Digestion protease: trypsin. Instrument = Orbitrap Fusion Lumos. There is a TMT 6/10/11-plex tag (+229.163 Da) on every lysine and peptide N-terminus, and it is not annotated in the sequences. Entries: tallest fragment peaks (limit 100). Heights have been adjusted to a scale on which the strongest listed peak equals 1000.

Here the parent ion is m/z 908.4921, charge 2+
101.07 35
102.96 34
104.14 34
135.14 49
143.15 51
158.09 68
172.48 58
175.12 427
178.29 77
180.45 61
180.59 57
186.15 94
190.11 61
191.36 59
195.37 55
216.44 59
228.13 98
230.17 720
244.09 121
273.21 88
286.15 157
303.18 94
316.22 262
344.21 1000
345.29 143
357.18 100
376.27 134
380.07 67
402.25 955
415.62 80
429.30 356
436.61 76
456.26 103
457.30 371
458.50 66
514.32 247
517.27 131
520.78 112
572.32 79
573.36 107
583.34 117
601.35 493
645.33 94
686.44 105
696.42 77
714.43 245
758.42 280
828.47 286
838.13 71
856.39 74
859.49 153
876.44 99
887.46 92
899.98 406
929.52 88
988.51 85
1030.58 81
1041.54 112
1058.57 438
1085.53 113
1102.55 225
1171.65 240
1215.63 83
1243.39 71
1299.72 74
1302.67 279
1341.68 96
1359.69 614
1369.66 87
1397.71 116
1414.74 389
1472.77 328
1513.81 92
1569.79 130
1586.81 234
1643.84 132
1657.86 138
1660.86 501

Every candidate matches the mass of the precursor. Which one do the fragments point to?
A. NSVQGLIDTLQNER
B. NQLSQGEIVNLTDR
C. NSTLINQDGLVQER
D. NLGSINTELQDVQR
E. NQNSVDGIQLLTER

D
Matched b and y ions per candidate: 5 for A, 3 for B, 3 for C, 25 for D and 6 for E.

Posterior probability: 0.99
Assignments: 101.07 -> imm. Q, 158.09 -> y1-NH3, 175.12 -> y1, 228.13 -> internal IN, 230.17 -> tag ion, 244.09 -> internal QD, 286.15 -> y2-NH3, 303.18 -> y2, 316.22 -> a1, 344.21 -> b1, 357.18 -> internal LQD, 402.25 -> y3, 429.30 -> a2, 457.30 -> b2, 514.32 -> b3, 517.27 -> y4, 573.36 -> a4, 583.34 -> b4-H2O, 601.35 -> b4, 645.33 -> y5, 686.44 -> a5, 696.42 -> b5-H2O, 714.43 -> b5, 758.42 -> y6, 828.47 -> b6, 887.46 -> y7, 899.98 -> precursor-NH3++, 929.52 -> b7, 988.51 -> y8, 1030.58 -> a8, 1041.54 -> b8-NH3, 1058.57 -> b8, 1085.53 -> y9-NH3, 1102.55 -> y9, 1171.65 -> b9, 1215.63 -> y10, 1299.72 -> b10, 1302.67 -> y11, 1341.68 -> y12-H2O, 1359.69 -> y12, 1397.71 -> b11-NH3, 1414.74 -> b11, 1472.77 -> y13, 1513.81 -> b12